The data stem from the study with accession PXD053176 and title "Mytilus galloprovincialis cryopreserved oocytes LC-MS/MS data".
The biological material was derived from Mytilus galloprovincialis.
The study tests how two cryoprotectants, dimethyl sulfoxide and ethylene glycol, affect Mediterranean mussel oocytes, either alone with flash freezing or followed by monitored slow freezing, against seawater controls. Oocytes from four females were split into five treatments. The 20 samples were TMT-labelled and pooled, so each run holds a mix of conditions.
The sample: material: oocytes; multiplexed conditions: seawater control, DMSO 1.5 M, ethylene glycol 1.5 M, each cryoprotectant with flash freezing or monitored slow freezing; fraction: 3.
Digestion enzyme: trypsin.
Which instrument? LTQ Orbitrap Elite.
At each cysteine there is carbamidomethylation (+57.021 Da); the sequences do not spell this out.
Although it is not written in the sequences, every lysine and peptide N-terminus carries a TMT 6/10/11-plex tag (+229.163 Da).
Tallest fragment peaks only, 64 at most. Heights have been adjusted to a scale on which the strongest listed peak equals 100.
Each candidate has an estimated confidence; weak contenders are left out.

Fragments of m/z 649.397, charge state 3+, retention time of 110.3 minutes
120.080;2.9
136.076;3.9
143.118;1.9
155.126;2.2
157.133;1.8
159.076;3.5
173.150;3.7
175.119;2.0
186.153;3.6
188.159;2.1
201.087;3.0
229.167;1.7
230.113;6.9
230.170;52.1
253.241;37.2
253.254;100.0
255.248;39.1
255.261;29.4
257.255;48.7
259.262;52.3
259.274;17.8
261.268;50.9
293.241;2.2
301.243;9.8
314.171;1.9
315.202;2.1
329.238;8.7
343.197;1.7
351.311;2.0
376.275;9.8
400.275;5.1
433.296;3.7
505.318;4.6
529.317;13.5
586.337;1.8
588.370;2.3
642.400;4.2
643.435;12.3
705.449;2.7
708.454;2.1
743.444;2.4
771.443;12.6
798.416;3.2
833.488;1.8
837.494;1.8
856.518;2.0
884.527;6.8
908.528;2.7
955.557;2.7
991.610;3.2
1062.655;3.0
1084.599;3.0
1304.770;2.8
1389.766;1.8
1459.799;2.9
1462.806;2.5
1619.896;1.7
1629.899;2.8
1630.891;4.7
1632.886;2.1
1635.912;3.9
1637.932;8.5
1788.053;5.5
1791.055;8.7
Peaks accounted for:
376.275 y1 +K
505.318 y2 +E
991.610 y4 +EK
1062.655 y5 +A
588.370 y6++ +L
1304.770 y7 +E
329.238 b1 +V
642.400 b4 +LAE
771.443 b5 +E
884.527 b6 +L
955.557 b7 +A
1084.599 b8 +E
301.243 a1
743.444 a5
230.170 cleaved tag
Putative peptide: VLAEELAEKEK (confidence 0.90)
PTMs: only the fixed ones | Molecular formula: C79[13C]12H155N16[15N]3O26 | Calculated mass: 1945.1704 Da | Cleavages seen: 8 of 10 | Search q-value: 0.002 | Organism: Mytilus galloprovincialis | Neutral mass: 1945.169 Da | Peptide ends: one end was not made by the enzyme | Order not shown by the fragments: L2-E4